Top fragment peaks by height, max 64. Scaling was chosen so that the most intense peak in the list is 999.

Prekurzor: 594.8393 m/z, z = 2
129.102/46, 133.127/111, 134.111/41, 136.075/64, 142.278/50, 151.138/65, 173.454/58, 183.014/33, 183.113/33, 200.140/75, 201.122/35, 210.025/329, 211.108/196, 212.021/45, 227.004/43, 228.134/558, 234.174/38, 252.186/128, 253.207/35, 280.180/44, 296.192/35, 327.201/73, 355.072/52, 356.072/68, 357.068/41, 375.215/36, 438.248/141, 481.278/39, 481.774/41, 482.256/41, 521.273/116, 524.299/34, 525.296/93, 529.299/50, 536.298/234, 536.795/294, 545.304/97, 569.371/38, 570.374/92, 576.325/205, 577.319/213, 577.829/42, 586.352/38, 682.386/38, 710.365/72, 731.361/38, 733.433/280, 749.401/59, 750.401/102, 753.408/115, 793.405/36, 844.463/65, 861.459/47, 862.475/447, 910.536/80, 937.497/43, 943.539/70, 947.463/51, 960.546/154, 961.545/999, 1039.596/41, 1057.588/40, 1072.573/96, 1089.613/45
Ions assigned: y1 = 151.14, y2 = 252.19, y4 = 438.25, y5 = 570.37, y6 = 733.43, y7 = 862.48, y8 = 961.55, y8(2+) = 481.28, y9(2+) = 545.30, b2 = 228.13, b3 = 327.20, b8 = 937.50, y1-H2O = 133.13, y1-NH3 = 134.11, y2-H2O = 234.17, y7-H2O = 844.46, y8-H2O = 943.54, y9-NH3 = 1072.57, y9-H2O(2+) = 536.30, y9-NH3(2+) = 536.80, b2-NH3 = 211.11, a2 = 200.14, internal YK(+4.03) = 296.19, internal EYK(+4.03)G = 482.26, internal VEYK(+4.03) = 524.30, imm Y = 136.08
Top candidate: VQVEYK(+4.03)GETK(+4.03)
Estimated confidence: very high
Also possible: none close
PTMs: a SILAC label on K6 and a SILAC label on K10; Molecular formula: C52H77[2H]8N13O18; Calculated mass: 1187.6638 Da; Precursor error: +0.2 ppm; Intensity explained: 62%; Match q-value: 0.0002; Residues whose order the peaks leave open: G7-E8

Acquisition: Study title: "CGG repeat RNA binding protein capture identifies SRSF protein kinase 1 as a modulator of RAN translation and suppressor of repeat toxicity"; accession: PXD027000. Sample species: Homo sapiens. Conditions of this sample: strain: HEK293T; material: cells; extract: FLAG pull-down of PP7-tagged RNA. Proteins were digested with trypsin. Measured on Orbitrap Fusion (HCD).